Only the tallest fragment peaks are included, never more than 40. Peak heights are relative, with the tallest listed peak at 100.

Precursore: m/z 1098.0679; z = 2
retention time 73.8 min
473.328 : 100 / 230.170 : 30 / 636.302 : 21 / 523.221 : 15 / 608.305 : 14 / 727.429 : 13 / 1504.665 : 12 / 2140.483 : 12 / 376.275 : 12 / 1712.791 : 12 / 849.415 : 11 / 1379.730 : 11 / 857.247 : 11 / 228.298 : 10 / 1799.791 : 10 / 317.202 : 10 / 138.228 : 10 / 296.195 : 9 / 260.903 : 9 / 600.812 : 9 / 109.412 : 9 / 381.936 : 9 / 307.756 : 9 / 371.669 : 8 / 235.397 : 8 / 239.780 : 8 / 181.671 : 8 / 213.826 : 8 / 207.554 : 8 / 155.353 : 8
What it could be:
#1 [TMT6plex]-SGC[Methylthio]IVNNPAEFTVDPK[TMT6plex] - probable, 90%
Mass error: +2.0 ppm
Bond coverage: 6 of 15
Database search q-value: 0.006
Residues whose order the peaks leave open: G2-C3, V5-N6, N7-D14
Peak identities:
473.328 y2
230.170 intact tag
636.302 b4
523.221 b3
608.305 a4
376.275 y1
849.415 b6
317.202 b1

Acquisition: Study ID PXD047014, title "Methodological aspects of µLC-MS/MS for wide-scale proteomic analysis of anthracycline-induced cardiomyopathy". The sample material stems from Oryctolagus cuniculus. Experimental condition: strain: New Zealand White; material: left ventricular myocardium; tmt channels: daunorubicin-treated and saline control, 3 animals each. For digestion, trypsin was used. MS instrument: Q Exactive | fragmentation: HCD.